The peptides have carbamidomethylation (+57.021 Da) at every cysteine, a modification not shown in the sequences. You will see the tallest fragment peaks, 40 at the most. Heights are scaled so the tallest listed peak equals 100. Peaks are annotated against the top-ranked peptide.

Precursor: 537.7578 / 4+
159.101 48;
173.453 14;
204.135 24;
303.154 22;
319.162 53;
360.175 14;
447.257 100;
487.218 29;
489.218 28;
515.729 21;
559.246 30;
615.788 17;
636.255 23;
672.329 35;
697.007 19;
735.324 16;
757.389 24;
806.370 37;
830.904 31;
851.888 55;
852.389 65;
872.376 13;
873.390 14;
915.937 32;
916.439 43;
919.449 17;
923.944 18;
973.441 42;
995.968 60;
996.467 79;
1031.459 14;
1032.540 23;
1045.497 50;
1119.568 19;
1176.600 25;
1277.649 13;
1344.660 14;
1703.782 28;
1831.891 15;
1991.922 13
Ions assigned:
m/z 447.257: c4
m/z 996.467: c19++ iso1
m/z 852.389: z16++ iso1
m/z 995.968: c19++
m/z 851.888: z16++
m/z 319.162: c3
m/z 159.101: z1
m/z 916.439: z17++ iso1
m/z 806.370: c7
m/z 672.329: z13++
m/z 915.937: z17++
m/z 830.904: c15++
m/z 559.246: z11++
m/z 487.218: z9++
m/z 489.218: z5
m/z 1703.782: z16+H
m/z 1176.600: c11
m/z 757.389: c14++
m/z 204.135: c2
m/z 636.255: z6
m/z 1032.540: c9
m/z 303.154: z3
m/z 515.729: z10++
m/z 1119.568: c10
m/z 923.944: c17++
m/z 919.449: c8
m/z 615.788: z12++
m/z 735.324: z7
m/z 873.390: z8+H
m/z 1344.660: z13+H
m/z 360.175: z4
m/z 1031.459: z10+H
m/z 1277.649: c12
m/z 872.376: z8
Best candidate: SVDKDPM[Oxidation]LLSGTHVM[Oxidation]EGSGR (confident)
Monoisotopic mass: 2146.9987 Da | Error: +1.6 ppm | Cleavages seen: 15 of 19 | Protein match: Plasma membrane calcium-transporting ATPase 2 (Atp2b2, Q9R0K7) | Protein's organism: Mus musculus | Precursor neutral mass: 2147.002 Da | Stretches of unproven order: S1-V2, D5-M7, S18-G19

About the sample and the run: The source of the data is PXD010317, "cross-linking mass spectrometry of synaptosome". Sample species: Mus musculus. Conditions of this sample: run type: fraction series; strain: C57BL/6; material: cerebellum; extract: synaptosome fraction; treatment: DSSO cross-linking; fraction: SCX fraction 18. The proteins were cleaved with trypsin. The peptide ions were fragmented by ETD; the mass spectrometer was LTQ Orbitrap Elite.